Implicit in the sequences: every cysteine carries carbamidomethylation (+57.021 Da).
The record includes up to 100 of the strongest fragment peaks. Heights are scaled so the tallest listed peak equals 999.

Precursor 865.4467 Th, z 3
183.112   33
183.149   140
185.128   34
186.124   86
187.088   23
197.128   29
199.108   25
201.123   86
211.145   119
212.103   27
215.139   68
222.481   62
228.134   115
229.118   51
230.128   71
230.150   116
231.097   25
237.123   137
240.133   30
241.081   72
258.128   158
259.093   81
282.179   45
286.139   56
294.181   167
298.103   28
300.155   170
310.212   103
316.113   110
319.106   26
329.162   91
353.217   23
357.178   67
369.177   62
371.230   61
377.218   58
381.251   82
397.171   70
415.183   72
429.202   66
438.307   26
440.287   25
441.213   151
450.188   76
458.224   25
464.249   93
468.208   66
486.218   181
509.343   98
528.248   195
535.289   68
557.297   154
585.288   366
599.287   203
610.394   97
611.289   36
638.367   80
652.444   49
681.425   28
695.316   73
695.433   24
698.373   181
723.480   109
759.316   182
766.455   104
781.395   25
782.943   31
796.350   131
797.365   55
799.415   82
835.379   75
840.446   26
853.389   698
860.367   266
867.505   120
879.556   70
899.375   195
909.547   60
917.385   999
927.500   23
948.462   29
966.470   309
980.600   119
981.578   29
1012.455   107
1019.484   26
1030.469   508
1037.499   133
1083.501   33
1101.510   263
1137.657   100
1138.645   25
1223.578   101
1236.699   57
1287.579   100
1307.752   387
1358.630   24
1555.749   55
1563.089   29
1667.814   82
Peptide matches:
1. AVEEGVITKPIVAWAIGTCASM[Oxidation]FK - near certain, 99%
Mods: oxidation on M22
Chemical formula: C117H188N28O34S2
Mass error: -3.9 ppm
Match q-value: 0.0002
Stretches of unproven order: A1-E3, P10-I11, F23-K24
Assigned peaks:
917.385 → y8
853.389 → y8-CH4SO
1030.469 → y9
1307.752 → b13
585.288 → b6
966.470 → y9-CH4SO
860.367 → y7
1101.510 → y10
599.287 → y5
899.375 → y8-H2O
528.248 → y4
759.316 → y6
486.218 → b5
698.373 → b7
300.155 → b3
294.181 → y2
441.213 → y3
183.149 → PI-CO internal
211.145 → PI internal
230.150 → TK internal
316.113 → EEG internal
1012.455 → y9-H2O
310.212 → PIV internal
1287.579 → y11
1137.657 → b11
464.249 → y4-CH4SO
329.162 → AWA internal
201.123 → VE-CO internal
381.251 → PIVA internal
1667.814 → y15
799.415 → b8
259.093 → EE internal
638.367 → PIVAWA internal
450.188 → y8-H2O++
695.316 → y6-CH4SO
241.081 → EE-H2O internal
415.183 → VEEG internal
215.139 → IT internal
535.289 → y5-CH4SO
429.202 → b4
468.208 → b5-H2O
371.230 → GVIT internal
377.218 → y3-CH4SO
1236.699 → b12
286.139 → EGV internal
229.118 → VE internal
185.128 → AI internal
1083.501 → y10-H2O
782.943 → b15++
197.128 → IT-H2O internal
298.103 → EEG-H2O internal
438.307 → KPIV internal
319.106 → GTC internal
458.224 → a5
781.395 → b8-H2O
440.287 → ITKP internal
231.097 → EE-CO internal
1358.630 → y12
927.500 → b9

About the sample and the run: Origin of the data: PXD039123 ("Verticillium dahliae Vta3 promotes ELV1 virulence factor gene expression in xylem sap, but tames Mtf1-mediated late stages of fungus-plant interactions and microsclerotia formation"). Origin (species): Verticillium dahliae JR2. The sample: strain: JR2; material: mycelium; medium: potato dextrose medium; time: 5 days growth; extract: GFP-Trap pull-down eluate. Enzymatic digestion was performed using trypsin. Instrument for these spectra: Q Exactive HF. Charge deconvolution was applied to those fragments whose charge was readable.